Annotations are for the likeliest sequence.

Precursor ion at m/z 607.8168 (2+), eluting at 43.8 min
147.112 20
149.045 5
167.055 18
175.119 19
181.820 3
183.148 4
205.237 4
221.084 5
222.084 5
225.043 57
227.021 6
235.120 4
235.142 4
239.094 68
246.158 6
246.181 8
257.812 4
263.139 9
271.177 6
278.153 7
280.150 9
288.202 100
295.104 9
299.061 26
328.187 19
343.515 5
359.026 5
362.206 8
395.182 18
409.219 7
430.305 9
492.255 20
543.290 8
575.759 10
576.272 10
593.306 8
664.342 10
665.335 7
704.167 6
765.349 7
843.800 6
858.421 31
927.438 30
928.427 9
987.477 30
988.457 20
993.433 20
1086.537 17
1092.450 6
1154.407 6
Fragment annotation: y2 (288.20); y7 (858.42); b8 (927.44); y8 (987.48); y1 (175.12); y9 (1086.54); y5 (664.34); b6 (665.34); y2-NH3 (271.18)
Leading candidate: KVEGHNFDIR
P(correct): 99%
PTMs: none; Theoretical neutral mass: 1213.6204 Da; Precursor mass error: -1.1 ppm; Share of listed intensity explained: 34%; Backbone bonds with an ion: 7 of 9; Protein: Protein translocase subunit SecA (secA, Q6MR29); Residues: 620-629; Taxon: Bdellovibrio bacteriovorus; Precursor neutral mass: 1213.619 Da; Order not shown by the fragments: G4-H5, F7-D8

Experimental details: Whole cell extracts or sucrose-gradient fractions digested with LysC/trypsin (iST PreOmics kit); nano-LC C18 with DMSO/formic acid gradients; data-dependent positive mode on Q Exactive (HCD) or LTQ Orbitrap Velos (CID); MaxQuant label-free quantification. Protease used: trypsin. The technique used to fragment the peptides was HCD.